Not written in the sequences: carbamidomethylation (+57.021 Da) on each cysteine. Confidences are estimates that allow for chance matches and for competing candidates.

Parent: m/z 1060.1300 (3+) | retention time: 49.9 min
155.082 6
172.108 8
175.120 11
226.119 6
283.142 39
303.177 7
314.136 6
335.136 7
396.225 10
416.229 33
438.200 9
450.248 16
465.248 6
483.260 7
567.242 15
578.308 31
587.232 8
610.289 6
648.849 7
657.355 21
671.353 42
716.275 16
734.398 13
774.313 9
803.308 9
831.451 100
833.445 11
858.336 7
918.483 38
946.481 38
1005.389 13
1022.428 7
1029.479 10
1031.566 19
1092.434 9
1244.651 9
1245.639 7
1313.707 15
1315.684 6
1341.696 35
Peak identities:
175.120	y1
303.177	y2
450.248	y3
578.308	y4
734.398	y6
831.451	y7
416.229	y7 2+
918.483	y8
1031.566	y9
1313.707	y12
657.355	y12 2+
438.200	b4
567.242	b5
155.082	PG internal
226.119	PQ internal
283.142	PGQ internal
314.136	PTD internal
396.225	PGQL internal
483.260	PGQLS internal
587.232	PTDSGE internal
Suggested sequence: DPPQECSTFSPTDSGEEPGQLSPGVQFQR at M+1 - 90%
PTMs: only the fixed ones
Chemical formula: C134H201N37O51S
Calculated monoisotopic mass: 3176.3993 Da
Bonds covered: 11 of 28
Protein: Cyclin-dependent kinase 18 (CDK18, Q07002)
Location: 53-81
Precursor neutral mass: 3177.368 Da (M+1 peak)

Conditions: Sampled organism(s): Homo sapiens. Digest: trypsin. Note that fragmentation was by HCD.